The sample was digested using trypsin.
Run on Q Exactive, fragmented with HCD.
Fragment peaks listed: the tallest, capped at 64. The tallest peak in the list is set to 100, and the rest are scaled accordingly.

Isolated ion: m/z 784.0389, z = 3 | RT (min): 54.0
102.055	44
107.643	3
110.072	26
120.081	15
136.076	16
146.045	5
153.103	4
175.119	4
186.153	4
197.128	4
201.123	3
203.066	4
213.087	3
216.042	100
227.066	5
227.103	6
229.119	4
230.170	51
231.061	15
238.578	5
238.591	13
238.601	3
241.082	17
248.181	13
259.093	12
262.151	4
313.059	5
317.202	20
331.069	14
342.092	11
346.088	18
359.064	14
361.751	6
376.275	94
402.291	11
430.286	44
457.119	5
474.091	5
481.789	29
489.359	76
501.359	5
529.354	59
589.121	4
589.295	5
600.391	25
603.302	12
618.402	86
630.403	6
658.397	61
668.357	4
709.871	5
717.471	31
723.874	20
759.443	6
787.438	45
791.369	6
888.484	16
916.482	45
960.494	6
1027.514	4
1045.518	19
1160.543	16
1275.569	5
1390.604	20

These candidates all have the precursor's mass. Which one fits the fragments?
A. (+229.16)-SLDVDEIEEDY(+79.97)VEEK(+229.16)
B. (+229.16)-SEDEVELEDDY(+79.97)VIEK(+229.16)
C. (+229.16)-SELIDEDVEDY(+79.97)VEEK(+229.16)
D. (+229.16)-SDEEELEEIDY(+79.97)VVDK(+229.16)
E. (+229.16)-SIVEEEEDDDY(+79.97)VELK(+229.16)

E fits best.

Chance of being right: 0.99
Fragment matches: imm(E) = 102.055 | imm(Y) = 136.076 | internal-VE-28 = 201.123 | internal-DD-28 = 203.066 | imm(Y(ph)) = 216.042 | internal-VE = 229.119 | whole tag = 230.170 | internal-DD = 231.061 | internal-EE-18 = 241.082 | internal-EE = 259.093 | b1 = 317.202 | internal-DY(+79.97)-28 = 331.069 | internal-DDD = 346.088 | internal-DY(+79.97) = 359.064 | y1 = 376.275 | a2 = 402.291 | b2 = 430.286 | internal-DDY(+79.97) = 474.091 | y2 = 489.359 | a3 = 501.359 | b3 = 529.354 | internal-DDDY(+79.97) = 589.121 | y3-18 = 600.391 | y3 = 618.402 | a4 = 630.403 | b4 = 658.397 | y4 = 717.471 | a5 = 759.443 | b5 = 787.438 | a6 = 888.484 | b6 = 916.482 | y5 = 960.494 | b7-18 = 1027.514 | b7 = 1045.518 | b8 = 1160.543 | b9 = 1275.569 | b10 = 1390.604